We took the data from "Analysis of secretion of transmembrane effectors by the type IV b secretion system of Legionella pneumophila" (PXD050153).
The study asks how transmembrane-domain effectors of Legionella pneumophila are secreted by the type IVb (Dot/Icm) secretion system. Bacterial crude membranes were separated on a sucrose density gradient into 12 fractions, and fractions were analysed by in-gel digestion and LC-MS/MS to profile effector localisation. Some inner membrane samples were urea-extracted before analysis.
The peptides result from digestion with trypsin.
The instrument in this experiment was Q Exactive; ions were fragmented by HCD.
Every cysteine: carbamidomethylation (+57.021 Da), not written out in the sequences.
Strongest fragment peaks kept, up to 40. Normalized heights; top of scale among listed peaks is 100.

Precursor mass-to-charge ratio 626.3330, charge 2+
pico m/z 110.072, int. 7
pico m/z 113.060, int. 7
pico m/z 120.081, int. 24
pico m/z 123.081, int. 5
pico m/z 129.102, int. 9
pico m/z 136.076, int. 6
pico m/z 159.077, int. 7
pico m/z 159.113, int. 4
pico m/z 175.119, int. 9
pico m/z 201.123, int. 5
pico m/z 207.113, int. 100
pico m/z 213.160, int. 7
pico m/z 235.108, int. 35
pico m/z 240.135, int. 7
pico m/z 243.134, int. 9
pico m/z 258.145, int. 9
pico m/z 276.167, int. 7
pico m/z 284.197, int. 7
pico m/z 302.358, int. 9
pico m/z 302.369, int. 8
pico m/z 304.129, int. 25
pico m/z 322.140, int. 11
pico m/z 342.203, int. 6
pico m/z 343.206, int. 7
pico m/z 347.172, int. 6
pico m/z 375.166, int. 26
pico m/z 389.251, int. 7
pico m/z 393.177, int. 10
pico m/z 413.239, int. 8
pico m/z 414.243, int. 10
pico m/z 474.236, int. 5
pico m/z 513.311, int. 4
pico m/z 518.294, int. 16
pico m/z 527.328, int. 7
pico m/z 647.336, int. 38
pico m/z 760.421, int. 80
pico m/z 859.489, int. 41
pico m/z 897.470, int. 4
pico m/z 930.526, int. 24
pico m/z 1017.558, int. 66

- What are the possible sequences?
  SFSAVLEELTR
Probability: 99%
Other contenders: n/a

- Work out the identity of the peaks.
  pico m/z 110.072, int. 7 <?>
pico m/z 113.060, int. 7 <?>
pico m/z 120.081, int. 24 <imm F>
pico m/z 123.081, int. 5 <?>
pico m/z 129.102, int. 9 <?>
pico m/z 136.076, int. 6 <?>
pico m/z 159.077, int. 7 <int SA>
pico m/z 159.113, int. 4 <?>
pico m/z 175.119, int. 9 <y1>
pico m/z 201.123, int. 5 <?>
pico m/z 207.113, int. 100 <a2>
pico m/z 213.160, int. 7 <int VL>
pico m/z 235.108, int. 35 <b2>
pico m/z 240.135, int. 7 <int SAV-18>
pico m/z 243.134, int. 9 <int LE>
pico m/z 258.145, int. 9 <int SAV>
pico m/z 276.167, int. 7 <y2>
pico m/z 284.197, int. 7 <int AVL>
pico m/z 302.358, int. 9 <?>
pico m/z 302.369, int. 8 <?>
pico m/z 304.129, int. 25 <b3-18>
pico m/z 322.140, int. 11 <b3>
pico m/z 342.203, int. 6 <int VLE>
pico m/z 343.206, int. 7 <?>
pico m/z 347.172, int. 6 <?>
pico m/z 375.166, int. 26 <b4-18>
pico m/z 389.251, int. 7 <y3>
pico m/z 393.177, int. 10 <b4>
pico m/z 413.239, int. 8 <int AVLE>
pico m/z 414.243, int. 10 <?>
pico m/z 474.236, int. 5 <b5-18>
pico m/z 513.311, int. 4 <?>
pico m/z 518.294, int. 16 <y4>
pico m/z 527.328, int. 7 <?>
pico m/z 647.336, int. 38 <y5>
pico m/z 760.421, int. 80 <y6>
pico m/z 859.489, int. 41 <y7>
pico m/z 897.470, int. 4 <?>
pico m/z 930.526, int. 24 <y8>
pico m/z 1017.558, int. 66 <y9>

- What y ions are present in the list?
  y1, y2, y3, y4, y5, y6, y7, y8 and y9.

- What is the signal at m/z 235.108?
  m/z 235.108 corresponds to b2, i.e. the first 2 residues (SF), charge 1+.

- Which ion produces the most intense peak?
  m/z 207.113 is labelled a2, which refers to the first 2 residues (SF), charge 1+, minus CO.